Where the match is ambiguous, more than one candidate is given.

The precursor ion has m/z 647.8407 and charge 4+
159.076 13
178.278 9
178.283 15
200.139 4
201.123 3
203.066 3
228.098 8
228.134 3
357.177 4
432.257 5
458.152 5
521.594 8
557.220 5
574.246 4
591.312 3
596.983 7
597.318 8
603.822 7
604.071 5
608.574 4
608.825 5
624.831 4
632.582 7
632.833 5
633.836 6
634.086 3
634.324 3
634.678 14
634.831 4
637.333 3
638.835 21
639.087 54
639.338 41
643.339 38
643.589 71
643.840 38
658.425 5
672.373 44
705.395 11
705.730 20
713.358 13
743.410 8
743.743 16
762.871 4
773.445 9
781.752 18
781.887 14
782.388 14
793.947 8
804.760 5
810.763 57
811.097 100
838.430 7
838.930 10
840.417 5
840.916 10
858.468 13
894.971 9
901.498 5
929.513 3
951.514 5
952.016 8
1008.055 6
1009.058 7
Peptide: GTSDNVLLLLHGTGGNEHDLLSLGR, probability 99%
Formula: C110H182N34O38; Monoisotopic mass: 2587.3354 Da; Protein: Putative hydrolase MhqD (mhqD, O34842); Location: 8-32; Order not shown by the fragments: G1-T2, G12-T13, G14-H18, S22-R25
Assigned peaks:
811.097 → y23+++ isotope
643.589 → parent-NH3++++
810.763 → y23+++
672.373 → y19+++
643.339 → parent-H2O++++
643.840 → parent-NH3++++ isotope
705.730 → y20+++ isotope
781.752 → y22+++
743.743 → y21+++ isotope
782.388 → y15++ isotope
781.887 → y15++
634.678 → y18+++
159.076 → b2
713.358 → y14++
705.395 → y20+++
838.930 → y16++ isotope
773.445 → y7
894.971 → y17++
952.016 → y18++ isotope
597.318 → y17+++ isotope
743.410 → y21+++
521.594 → y15+++
228.098 → b3-H2O
838.430 → y16++
596.983 → y17+++
1008.055 → y19++
658.425 → y6
951.514 → y18++
458.152 → b5-NH3
557.220 → b6-NH3
432.257 → y4
634.831 → y12++ isotope
574.246 → b6
203.066 → int SD
634.324 → y12++
201.123 → int LS

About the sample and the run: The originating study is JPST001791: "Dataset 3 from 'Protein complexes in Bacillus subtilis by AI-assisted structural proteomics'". Sampled organism(s): Bacillus subtilis subsp. subtilis str. 168. The sample: strain: 168; material: cells, soluble proteome; treatment: in-cell crosslinking with DSSO; extract: crosslinked peptides enriched by cation exchange and size exclusion chromatography. Digestion protease: trypsin. Instrument | Orbitrap Fusion Lumos.